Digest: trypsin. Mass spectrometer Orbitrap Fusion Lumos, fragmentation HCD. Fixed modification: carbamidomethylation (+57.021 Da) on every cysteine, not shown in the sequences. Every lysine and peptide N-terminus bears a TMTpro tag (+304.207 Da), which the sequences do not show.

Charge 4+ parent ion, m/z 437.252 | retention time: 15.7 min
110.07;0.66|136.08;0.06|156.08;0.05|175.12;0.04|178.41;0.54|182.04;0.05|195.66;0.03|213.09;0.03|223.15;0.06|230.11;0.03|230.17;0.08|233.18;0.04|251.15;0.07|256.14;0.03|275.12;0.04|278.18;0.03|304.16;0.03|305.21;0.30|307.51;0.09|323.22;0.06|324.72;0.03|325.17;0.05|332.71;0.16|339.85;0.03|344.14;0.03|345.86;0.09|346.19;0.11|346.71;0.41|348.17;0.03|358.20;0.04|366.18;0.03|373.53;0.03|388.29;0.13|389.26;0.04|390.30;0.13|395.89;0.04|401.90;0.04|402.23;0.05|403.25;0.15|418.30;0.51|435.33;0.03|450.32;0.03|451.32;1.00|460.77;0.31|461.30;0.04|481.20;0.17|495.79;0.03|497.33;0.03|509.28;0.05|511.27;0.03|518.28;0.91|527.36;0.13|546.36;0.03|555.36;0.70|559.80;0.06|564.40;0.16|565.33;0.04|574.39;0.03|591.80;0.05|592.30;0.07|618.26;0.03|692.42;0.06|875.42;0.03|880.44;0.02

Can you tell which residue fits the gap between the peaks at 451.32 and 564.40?
Spacing 113.08 -> leucine or isoleucine (L/I), residue mass 113.08.

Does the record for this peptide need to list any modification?
Yes - oxidation on M7.

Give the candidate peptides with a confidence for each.
IHHLDDM[Oxidation]LK, probability 99%

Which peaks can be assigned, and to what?
110.07 = imm(H), 223.15 = internal HL-CO, 251.15 = internal HL, 275.12 = internal HH, 278.18 = b2++, 305.21 = cleaved tag, 307.51 = b5+++, 344.14 = internal LDD, 345.86 = b6+++, 346.19 = b6+++ isotope, 346.71 = b3++, 366.18 = internal HLD, 390.30 = a1+, 403.25 = b4++, 418.30 = b1+, 451.32 = y1+, 460.77 = b5++, 481.20 = internal HLDD, 509.28 = b6-H2O++, 518.28 = b6++, 527.36 = a2+, 555.36 = b2+, 564.40 = y2+, 591.80 = b7++, 592.30 = b7++ isotope, 692.42 = b3+

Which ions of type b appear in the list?
b1, b2, b3, b4, b5, b6 and b7.

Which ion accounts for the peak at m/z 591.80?
Ion b7++ is the peak at m/z 591.80: the first 7 residues (IHHLDDM), charge 2+.

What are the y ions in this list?
y1 and y2.